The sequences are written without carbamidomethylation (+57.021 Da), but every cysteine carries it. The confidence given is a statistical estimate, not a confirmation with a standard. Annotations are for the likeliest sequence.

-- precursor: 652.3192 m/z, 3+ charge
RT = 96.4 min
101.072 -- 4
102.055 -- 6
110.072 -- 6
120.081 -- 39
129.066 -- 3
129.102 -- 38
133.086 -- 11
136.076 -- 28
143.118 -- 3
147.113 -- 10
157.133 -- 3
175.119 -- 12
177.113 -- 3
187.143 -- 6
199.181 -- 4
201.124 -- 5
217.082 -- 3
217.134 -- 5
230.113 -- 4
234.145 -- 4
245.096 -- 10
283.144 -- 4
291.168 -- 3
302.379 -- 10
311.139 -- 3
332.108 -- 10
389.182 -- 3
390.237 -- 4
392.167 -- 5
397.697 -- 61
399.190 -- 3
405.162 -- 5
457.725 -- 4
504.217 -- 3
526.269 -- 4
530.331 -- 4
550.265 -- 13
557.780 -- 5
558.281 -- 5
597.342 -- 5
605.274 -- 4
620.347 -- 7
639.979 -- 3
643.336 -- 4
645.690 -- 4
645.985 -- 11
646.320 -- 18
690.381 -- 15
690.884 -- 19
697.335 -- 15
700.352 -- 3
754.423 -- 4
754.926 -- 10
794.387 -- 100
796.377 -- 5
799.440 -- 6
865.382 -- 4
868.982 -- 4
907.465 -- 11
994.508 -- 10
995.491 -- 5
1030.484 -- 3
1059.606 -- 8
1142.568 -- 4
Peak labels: [(147.113, "y1"), (234.145, "y2"), (291.168, "y3"), (390.237, "y4"), (550.265, "y5"), (697.335, "y6"), (794.387, "y7"), (397.697, "y7 2+"), (907.465, "y8"), (994.508, "y9"), (129.102, "y1-H2O"), (389.182, "y7-NH3 2+"), (101.072, "a1"), (230.113, "a2"), (645.985, "parent-H2O 3+"), (201.124, "internal SL"), (283.144, "internal YF-CO"), (311.139, "internal YF"), (405.162, "internal PFC"), (526.269, "internal KYFS"), (102.055, "Imm-E"), (120.081, "Imm-F"), (136.076, "Imm-Y"), (646.320, "parent-H2O 3+ 13C")]
Likeliest peptide: QETYKYFSLPFCVGSK selected as M+1
How sure: 90%
Mods: only the fixed ones | Formula: C91H132N20O26S | Matched intensity: 63% | Residues the ladder does not order: Q1-F7

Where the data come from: The material is from Homo sapiens. Protease used: trypsin. Fragmentation by HCD.